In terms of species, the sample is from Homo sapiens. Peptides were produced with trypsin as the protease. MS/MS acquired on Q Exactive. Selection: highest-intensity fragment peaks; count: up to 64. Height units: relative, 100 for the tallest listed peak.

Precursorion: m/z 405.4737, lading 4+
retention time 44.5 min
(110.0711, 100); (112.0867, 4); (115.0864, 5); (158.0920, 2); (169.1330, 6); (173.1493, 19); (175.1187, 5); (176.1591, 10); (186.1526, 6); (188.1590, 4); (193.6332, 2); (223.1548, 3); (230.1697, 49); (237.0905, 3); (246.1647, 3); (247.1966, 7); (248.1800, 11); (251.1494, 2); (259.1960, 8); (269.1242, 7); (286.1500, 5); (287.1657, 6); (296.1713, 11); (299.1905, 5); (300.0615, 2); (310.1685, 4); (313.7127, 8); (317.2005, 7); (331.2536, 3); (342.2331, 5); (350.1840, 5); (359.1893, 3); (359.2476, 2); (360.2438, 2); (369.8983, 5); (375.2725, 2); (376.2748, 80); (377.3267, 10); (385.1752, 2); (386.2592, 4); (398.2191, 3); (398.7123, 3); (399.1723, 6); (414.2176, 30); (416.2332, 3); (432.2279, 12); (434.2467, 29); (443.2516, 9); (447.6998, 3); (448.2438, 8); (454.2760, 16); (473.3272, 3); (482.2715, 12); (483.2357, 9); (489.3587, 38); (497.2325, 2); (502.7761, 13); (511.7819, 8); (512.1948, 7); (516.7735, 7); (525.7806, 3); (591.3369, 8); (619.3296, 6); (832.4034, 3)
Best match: [TMT6plex]-S[Phospho]DERPVHIK[TMT6plex]
Confidence: 99%
PTMs: a TMT 6/10/11-plex tag on the N-terminus, phosphorylation on S1 and a TMT 6/10/11-plex tag on K9
Formula: C62[13C]8H118N17[15N]2O22P
Monoisotopic mass: 1617.8646 Da
Intensity explained: 57%
Bonds covered: 6 of 8
Protein match: E3 ubiquitin-protein ligase TRIM33 (TRIM33, Q9UPN9)
Organism: Homo sapiens
Precursor neutral mass: 1617.866 Da
Stretches of unproven order: S1-D2, E3-R4
Annotated peaks:
110.0711 → imm(H)
112.0867 → imm(R-NH3)
223.1548 → HI-CO internal
230.1697 → intact tag
251.1494 → HI internal
286.1500 → ER internal
313.7127 → y3²⁺
350.1840 → b4-H3PO4²⁺
359.2476 → y1-NH3
369.8983 → y7³⁺
376.2748 → y1
398.7123 → b5-H3PO4²⁺
399.1723 → b4²⁺
414.2176 → b2-H3PO4
447.6998 → b5²⁺
448.2438 → b6-H3PO4²⁺
482.2715 → ERPV internal
489.3587 → y2
497.2325 → b6²⁺
512.1948 → b2
516.7735 → b7-H3PO4²⁺